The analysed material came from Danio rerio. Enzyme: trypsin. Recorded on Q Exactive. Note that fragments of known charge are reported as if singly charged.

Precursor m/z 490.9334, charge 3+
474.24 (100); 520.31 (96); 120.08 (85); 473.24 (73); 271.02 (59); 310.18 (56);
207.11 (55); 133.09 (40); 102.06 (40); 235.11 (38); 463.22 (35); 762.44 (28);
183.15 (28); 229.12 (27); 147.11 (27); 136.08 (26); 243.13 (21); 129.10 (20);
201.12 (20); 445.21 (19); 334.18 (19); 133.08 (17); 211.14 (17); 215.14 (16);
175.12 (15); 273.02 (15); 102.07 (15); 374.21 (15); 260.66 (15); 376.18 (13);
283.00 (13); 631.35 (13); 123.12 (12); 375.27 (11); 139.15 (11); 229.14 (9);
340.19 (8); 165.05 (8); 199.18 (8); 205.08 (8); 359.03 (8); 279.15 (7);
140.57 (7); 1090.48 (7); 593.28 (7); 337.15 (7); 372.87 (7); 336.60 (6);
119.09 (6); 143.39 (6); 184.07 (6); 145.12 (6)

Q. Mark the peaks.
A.
* 147.11 = y1 +K
* 310.18 = y2 +Y
* 520.31 = y4 +PL
* 260.66 = y4(2+)
* 762.44 = y6 +LE
* 235.11 = b2 +SF
* 334.18 = b3 +V
* 463.22 = b4 +E
* 129.10 = y1-18
* 631.35 = y5-18
* 445.21 = b4-18
* 207.11 = a2
* 183.15 = internal-PL-28
* 201.12 = internal-VE-28
* 211.14 = internal-PL
* 215.14 = internal-LE-28
* 229.12 = internal-VE
* 243.13 = internal-LE
* 340.19 = internal-LEP
* 374.21 = internal-PLY
* 376.18 = internal-FVE
* 102.06 = Imm-E
* 120.08 = Imm-F
* 136.08 = Imm-Y

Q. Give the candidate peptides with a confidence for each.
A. SFVEFVLEPLYK, 0.99